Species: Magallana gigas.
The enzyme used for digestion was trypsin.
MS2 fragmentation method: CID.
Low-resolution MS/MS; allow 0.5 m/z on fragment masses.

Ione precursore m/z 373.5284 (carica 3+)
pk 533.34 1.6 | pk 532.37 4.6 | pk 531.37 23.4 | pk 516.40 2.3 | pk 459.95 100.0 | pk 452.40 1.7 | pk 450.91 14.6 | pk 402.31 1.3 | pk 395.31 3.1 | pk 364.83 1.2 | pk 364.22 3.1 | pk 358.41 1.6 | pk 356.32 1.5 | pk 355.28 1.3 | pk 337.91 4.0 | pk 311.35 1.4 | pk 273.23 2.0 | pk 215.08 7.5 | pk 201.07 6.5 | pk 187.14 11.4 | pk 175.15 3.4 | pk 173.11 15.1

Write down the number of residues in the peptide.
9 residues long.

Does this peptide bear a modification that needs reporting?
No, nothing to report.

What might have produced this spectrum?
SLEDEERIK
Confidence: 99%

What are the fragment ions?
337.91 y5++, 395.31 y6++, 459.95 y7++, 516.40 y8++, 201.07 b2, 450.91 y7-H2O++, 173.11 a2

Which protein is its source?
EF-hand domain-containing protein (A0A8W8IG65), residues 262 to 270; number of other genes with the same peptide: 4.

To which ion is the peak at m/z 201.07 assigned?
The peak at m/z 201.07 belongs to b2, i.e. the first 2 residues (SL), charge 1+.